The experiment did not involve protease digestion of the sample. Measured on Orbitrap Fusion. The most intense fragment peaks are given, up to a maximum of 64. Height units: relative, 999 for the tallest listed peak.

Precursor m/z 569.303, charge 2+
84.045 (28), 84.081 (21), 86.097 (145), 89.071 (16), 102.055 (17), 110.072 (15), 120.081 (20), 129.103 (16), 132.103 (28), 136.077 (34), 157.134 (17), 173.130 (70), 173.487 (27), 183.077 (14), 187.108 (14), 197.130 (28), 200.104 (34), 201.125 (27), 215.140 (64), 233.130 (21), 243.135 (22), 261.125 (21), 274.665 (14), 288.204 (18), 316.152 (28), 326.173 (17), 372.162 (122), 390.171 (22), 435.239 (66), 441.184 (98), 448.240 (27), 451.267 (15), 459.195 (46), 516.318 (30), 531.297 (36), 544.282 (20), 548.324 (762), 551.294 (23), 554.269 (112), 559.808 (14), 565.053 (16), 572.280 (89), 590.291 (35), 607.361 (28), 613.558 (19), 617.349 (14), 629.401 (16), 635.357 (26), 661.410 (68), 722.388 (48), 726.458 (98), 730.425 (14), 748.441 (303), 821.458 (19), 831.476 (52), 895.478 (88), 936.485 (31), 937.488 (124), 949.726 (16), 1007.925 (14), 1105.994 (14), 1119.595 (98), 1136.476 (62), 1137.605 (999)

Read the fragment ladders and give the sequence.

In neutral form, the 2+ precursor at m/z 569.303 has a mass of 1136.591 Da.

For the y series, read from the C-terminus and start from water plus a proton (19.018):
y1 132.103: +113.085 = L/I
y2 288.204: +156.101 = R
y3 451.267: +163.063 = Y
y4 548.324: +97.057 = P
y5 661.410: +113.086 = L/I
y6 748.441: +87.031 = S
y7 895.478: +147.037 = M(+15.99)
Step from the last y ion to MH+: 242.12 = maybe E + L/I, or K + N, or N + Q; order not shown

Stepping through the b ions from the N-terminus, beginning from a proton (1.007):
b2 243.135: +242.128 = maybe E + L/I, or K + N; order not shown
b3 390.171: +147.036 = M(+15.99)
b5 590.291: +200.120 = maybe L/I + S, or T + V; order not shown

What the steps support is <gap 242.128>M[Oxidation]SLPYRL; they leave the rest open. I and L are not distinguished.

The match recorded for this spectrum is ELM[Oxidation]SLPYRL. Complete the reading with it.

EL accounts for the 242.128 gap (calc. 242.127).
The whole peptide comes to 1136.590 Da, against 1136.591 measured.

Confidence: 99%
Matched peaks:
m/z 84.045: imm(E-H2O)
m/z 86.097: imm(L/I)
m/z 102.055: a1
m/z 132.103: y1
m/z 136.077: imm(Y)
m/z 173.130: internal-SL-CO
m/z 201.125: internal-SL
m/z 215.140: a2
m/z 233.130: internal-PY-CO
m/z 243.135: b2
m/z 261.125: internal-PY
m/z 274.665: y4 2+
m/z 288.204: y2
m/z 326.173: b3-CH4SO
m/z 372.162: b3-H2O
m/z 390.171: b3
m/z 448.240: y7 2+
m/z 451.267: y3
m/z 459.195: b4-H2O
m/z 531.297: y4-NH3
m/z 548.324: y4
m/z 572.280: b5-H2O
m/z 590.291: b5
m/z 661.410: y5
m/z 730.425: y6-H2O
m/z 748.441: y6
m/z 831.476: y7-CH4SO
m/z 895.478: y7
m/z 1137.605: prec